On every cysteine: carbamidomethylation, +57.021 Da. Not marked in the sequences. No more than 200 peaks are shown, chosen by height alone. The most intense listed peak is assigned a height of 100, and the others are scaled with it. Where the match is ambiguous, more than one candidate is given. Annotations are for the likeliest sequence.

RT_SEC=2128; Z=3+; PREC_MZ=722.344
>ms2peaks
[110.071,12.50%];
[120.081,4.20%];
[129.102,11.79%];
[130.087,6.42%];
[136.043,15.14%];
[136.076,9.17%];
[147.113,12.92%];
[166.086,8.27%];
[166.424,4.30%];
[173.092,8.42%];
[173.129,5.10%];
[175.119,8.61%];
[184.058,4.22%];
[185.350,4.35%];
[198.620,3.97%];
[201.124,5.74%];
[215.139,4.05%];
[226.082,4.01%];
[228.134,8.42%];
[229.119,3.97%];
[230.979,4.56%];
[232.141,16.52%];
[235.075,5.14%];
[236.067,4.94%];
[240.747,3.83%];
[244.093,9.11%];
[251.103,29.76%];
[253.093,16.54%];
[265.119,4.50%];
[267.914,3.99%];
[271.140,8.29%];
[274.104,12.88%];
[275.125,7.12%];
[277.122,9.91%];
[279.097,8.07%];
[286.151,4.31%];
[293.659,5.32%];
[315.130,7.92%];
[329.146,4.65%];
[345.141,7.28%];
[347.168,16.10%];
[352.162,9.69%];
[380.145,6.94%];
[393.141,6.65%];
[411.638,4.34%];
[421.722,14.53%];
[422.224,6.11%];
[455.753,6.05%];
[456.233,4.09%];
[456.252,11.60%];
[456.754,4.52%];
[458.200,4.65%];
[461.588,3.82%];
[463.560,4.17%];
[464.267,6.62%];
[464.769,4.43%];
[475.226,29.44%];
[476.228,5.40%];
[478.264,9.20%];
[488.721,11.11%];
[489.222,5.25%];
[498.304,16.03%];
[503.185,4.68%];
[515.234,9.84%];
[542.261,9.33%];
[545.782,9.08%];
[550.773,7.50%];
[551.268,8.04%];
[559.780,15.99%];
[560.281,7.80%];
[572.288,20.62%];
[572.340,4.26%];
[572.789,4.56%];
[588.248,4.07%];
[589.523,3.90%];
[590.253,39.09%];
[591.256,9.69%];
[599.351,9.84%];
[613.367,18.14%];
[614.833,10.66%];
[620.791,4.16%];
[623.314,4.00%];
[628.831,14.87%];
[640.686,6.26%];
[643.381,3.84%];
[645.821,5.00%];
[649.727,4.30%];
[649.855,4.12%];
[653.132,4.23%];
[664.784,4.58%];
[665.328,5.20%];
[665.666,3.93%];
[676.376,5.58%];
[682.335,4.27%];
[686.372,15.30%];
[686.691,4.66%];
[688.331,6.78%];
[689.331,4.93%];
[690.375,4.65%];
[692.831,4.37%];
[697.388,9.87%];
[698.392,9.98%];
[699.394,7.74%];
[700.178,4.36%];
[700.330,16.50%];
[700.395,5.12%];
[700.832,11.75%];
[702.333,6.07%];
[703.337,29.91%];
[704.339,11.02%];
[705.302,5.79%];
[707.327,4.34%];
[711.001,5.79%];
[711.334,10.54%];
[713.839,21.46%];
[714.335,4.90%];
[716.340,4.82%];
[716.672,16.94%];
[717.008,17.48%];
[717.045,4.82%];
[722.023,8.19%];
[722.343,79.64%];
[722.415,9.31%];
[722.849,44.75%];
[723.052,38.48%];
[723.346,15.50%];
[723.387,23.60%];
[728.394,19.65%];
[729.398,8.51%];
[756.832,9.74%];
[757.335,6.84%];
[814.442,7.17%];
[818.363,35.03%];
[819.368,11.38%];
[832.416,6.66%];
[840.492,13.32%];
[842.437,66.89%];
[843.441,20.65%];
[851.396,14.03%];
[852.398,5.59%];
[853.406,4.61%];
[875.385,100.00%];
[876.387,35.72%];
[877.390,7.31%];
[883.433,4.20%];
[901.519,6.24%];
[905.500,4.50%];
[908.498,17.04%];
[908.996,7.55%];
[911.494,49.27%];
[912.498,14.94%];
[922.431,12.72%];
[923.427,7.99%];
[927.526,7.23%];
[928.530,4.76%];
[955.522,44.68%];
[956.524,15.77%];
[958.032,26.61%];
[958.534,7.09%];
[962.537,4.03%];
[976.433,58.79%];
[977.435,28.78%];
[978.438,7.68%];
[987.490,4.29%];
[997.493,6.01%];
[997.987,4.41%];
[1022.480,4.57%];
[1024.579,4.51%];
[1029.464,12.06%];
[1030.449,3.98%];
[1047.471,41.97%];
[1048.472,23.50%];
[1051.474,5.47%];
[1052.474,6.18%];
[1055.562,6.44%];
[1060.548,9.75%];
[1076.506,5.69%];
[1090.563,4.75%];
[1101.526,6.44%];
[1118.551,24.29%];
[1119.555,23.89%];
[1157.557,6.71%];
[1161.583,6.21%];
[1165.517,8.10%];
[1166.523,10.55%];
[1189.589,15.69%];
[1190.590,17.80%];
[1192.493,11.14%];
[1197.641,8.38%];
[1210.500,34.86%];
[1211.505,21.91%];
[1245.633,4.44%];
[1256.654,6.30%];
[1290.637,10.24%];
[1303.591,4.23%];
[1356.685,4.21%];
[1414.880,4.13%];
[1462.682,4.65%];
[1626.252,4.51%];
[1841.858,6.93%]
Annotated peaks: y8 = 875.385 | precursor+++ = 722.343 | b7 = 842.437 | y9 = 976.433 | b8 = 955.522 | y10 = 1047.471 | y5 = 590.253 | y8 13C = 876.387 | y7 = 818.363 | y11 = 1210.500 | y6 = 703.337 | y4 = 475.226 | y9 13C = 977.435 | b9 = 1118.551 | b9 13C = 1119.555 | y10 13C = 1048.472 | y11 13C = 1211.505 | b7 13C = 843.441 | b6 = 728.394 | b10 13C = 1190.590 | precursor-NH3+++ 13C = 717.008 | precursor-NH3+++ = 716.672 | y2 = 232.141 | y3 = 347.168 | b4 = 498.304 | b9++ = 559.780 | b8 13C = 956.524 | b10 = 1189.589 | b7++ = 421.722 | internal-TGD = 274.104 | y10-H2O = 1029.464 | y7 13C = 819.368 | y11-H2O = 1192.493 | y9++ = 488.721 | y6 13C = 704.339 | b11 = 1290.637 | internal-LM[+31.9898] = 277.122 | b5 = 599.351 | y10-H2O++ = 515.234 | y5 13C = 591.256 | b8++ = 478.264 | internal-EN = 244.093 | y1 = 175.119 | b6 13C = 729.398 | internal-AT = 173.092 | internal-NL = 228.134 | b9-NH3++ = 551.268 | b9++ 13C = 560.281 | y9 13C2 = 978.438 | b9-H2O++ = 550.773 | y8 13C2 = 877.390 | internal-TEN = 345.141 | a8 = 927.526 | a7 = 814.442 | internal-M[+31.9898]ATG = 393.141 | b9-NH3 = 1101.526 | b7++ 13C = 422.224 | internal-DL-CO = 201.124 | y4 13C = 476.228 | y9++ 13C = 489.222 | b12-H2O++ = 665.328 | internal-M[+31.9898]A = 235.075 | a6 = 700.395 | b11++ = 645.821 | precursor-H2O+++ = 716.340 | a8 13C = 928.530 | a9 = 1090.563 | y4-NH3 = 458.200 | b13 = 1462.682 | internal-RE = 286.151 | b2-NH3++ = 120.081 | internal-IT = 215.139 | internal-EN-H2O = 226.082 | y10-NH3 = 1030.449 | internal-DL = 229.119
Sequence: VREITENLM[+31.9898]ATGDLDQDGR
Certainty: 90%
Also possible: -
Mods: dioxidation on M9; Calculated mass: 2164.0066 Da; Bonds covered: 15 of 18; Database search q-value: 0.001; Source protein: Plastin-2 (LCP1, P13796); Residues: 50-68; Precursor neutral mass: 2164.010 Da; Order not shown by the fragments: V1-I4

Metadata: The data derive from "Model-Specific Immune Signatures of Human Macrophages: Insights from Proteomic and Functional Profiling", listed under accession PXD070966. Material from Homo sapiens was analysed. Cleavage enzyme: trypsin. Mass spectrometer Orbitrap Exploris 480, fragmentation HCD.